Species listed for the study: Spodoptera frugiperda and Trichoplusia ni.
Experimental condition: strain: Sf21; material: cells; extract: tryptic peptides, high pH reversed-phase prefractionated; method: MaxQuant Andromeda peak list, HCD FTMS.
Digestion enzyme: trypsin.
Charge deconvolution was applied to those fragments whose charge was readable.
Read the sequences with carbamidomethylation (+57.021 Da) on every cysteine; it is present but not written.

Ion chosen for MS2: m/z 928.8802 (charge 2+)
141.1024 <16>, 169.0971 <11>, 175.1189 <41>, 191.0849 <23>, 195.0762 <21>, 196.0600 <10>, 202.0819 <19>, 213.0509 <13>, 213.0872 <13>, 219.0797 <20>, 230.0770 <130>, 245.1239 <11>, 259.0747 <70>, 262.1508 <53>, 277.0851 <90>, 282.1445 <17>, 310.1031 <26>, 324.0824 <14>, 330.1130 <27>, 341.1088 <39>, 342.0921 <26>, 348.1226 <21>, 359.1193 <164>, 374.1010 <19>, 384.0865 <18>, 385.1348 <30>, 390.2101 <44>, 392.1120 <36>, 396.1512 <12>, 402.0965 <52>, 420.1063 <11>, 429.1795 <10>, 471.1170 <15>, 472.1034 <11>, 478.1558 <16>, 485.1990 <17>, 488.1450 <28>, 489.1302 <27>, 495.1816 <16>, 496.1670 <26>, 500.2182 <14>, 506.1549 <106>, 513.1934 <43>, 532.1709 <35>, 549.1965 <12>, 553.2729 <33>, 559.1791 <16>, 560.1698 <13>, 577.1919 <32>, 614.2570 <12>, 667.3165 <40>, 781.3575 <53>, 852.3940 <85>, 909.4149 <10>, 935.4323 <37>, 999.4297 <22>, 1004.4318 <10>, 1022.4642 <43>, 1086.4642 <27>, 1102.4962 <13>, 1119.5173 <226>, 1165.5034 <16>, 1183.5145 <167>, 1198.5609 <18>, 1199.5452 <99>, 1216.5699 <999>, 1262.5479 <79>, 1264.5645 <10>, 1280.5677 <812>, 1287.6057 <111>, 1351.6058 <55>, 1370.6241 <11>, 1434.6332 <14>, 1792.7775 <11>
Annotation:
y1 +R: 175.1189
y2 +S: 262.1508
y3 +Q: 390.2101
y4 +Y: 553.2729
y5 +N: 667.3165
y6 +N: 781.3575
y7 +A: 852.3940
y8 +M(ox): 999.4297
y8++: 500.2182
y9 +S: 1086.4642
y10 +P: 1183.5145
y11 +P: 1280.5677
y12 +A: 1351.6058
b2 +ND: 230.0770
b3 +E: 359.1193
b4 +M(ox): 506.1549
b5 +A: 577.1919
y2-NH3: 245.1239
y8-CH4SO: 935.4323
y9-CH4SO: 1022.4642
y10-CH4SO: 1119.5173
y10-H2O: 1165.5034
y11-CH4SO: 1216.5699
y11-H2O: 1262.5479
y12-CH4SO: 1287.6057
y13-CH4SO: 1434.6332
b2-NH3: 213.0509
b3-H2O: 341.1088
b3-NH3: 342.0921
b4-H2O: 488.1450
b4-NH3: 489.1302
b5-CH4SO: 513.1934
b5-H2O: 559.1791
b5-NH3: 560.1698
a2: 202.0819
a5: 549.1965
int. AP-CO: 141.1024
int. AP: 169.0971
int. M(ox)A-CO: 191.0849
int. M(ox)A: 219.0797
int. EM(ox)-H2O: 259.0747
int. EM(ox): 277.0851
int. PPS: 282.1445
int. EM(ox)A-H2O: 330.1130
int. EM(ox)A: 348.1226
int. DEM(ox)-H2O: 374.1010
int. DEM(ox): 392.1120
int. PPSM(ox): 429.1795
int. PPSM(ox)AN: 614.2570
Best hit: NDEM(ox)APPSM(ox)ANNYQSR, 99%
Modifications: oxidation on M4 and oxidation on M9
Formula: C73H113N23O30S2
Calculated monoisotopic mass: 1855.7465 Da
Matched intensity: 88%
Cleavages seen: 14 of 15